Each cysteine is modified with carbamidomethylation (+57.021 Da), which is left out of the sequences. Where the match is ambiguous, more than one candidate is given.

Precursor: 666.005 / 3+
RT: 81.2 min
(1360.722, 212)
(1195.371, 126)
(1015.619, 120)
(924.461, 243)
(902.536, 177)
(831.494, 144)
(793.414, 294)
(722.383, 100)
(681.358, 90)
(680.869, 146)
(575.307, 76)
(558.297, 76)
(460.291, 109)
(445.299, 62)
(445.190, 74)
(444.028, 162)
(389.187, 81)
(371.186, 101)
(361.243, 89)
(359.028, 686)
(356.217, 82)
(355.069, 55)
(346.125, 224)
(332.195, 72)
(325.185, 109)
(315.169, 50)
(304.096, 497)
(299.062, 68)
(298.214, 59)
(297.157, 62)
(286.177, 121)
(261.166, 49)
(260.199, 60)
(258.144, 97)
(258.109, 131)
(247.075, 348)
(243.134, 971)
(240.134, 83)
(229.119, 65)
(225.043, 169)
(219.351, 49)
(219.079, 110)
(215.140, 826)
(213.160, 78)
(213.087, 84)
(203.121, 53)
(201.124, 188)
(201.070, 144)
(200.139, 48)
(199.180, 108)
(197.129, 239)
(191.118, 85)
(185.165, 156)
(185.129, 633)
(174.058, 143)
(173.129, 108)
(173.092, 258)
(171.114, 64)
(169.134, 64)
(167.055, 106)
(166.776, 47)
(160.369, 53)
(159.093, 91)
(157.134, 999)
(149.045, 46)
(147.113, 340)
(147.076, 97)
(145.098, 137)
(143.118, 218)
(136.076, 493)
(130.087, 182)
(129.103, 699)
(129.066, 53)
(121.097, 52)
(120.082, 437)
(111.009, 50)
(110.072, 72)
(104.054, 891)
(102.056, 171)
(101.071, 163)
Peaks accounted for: imm(Q) (101.071); imm(E) (102.056); imm(M) (104.054); imm(F) (120.082); y1-H2O (129.103); y1-NH3 (130.087); y1 (147.113); y2-H2O (200.139); y2-NH3 (201.124); a2 (219.079); b2 (247.075); internal-ITA (286.177); b3 (304.096); y3-NH3 (315.169); y3 (332.195); y4 (460.291); y5 (575.307); y6 (722.383); y7 (793.414); y8 (924.461)
Peptide call: MDGITALEQIMAFDKNAK
Match confidence: 0.99
Lower-ranked matches: n/a
Monoisotopic mass: 1994.9805 Da | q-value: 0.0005 | Stretches of unproven order: M1-D2, I4-I10, N16-A17

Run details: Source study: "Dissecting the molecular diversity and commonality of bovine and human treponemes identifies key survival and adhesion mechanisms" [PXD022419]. The digesting enzyme was trypsin. Tandem mass spectra were obtained on Q Exactive.